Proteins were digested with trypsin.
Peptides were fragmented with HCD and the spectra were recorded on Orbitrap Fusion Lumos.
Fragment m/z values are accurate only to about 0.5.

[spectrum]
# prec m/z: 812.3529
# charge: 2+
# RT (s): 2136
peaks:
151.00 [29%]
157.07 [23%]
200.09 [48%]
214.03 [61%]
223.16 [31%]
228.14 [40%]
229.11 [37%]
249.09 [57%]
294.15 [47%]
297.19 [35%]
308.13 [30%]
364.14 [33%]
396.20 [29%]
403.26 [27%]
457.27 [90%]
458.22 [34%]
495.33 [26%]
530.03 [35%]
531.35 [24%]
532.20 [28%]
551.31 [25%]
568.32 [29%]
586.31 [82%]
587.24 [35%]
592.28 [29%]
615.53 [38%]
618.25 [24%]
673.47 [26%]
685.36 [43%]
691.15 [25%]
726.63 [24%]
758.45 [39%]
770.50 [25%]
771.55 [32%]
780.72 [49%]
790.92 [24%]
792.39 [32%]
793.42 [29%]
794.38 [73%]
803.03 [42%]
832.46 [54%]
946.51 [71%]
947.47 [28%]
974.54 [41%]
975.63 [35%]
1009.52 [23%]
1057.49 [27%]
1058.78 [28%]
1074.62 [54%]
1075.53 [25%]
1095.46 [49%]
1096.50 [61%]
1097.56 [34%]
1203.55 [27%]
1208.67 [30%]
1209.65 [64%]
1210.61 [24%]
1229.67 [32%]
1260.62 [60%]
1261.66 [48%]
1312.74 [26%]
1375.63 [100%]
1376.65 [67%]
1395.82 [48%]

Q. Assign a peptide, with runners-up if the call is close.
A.
1. TM(ox)DGEQNFVEYFK (confidence 0.99)

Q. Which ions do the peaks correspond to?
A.
249.09,b2
294.15,y2
364.14,b3
403.26,b4-H2O
457.27,y3
458.22,y3 iso1
532.20,b5-H2O
568.32,y4-H2O
586.31,y4
587.24,y4 iso1
685.36,y5
792.39,b7
803.03,p-H2O²⁺
832.46,y6
946.51,y7
947.47,y7 iso1
1057.49,y8-NH3
1074.62,y8
1075.53,y8 iso1
1203.55,y9
1260.62,y10
1261.66,y10 iso1
1375.63,y11
1376.65,y11 iso1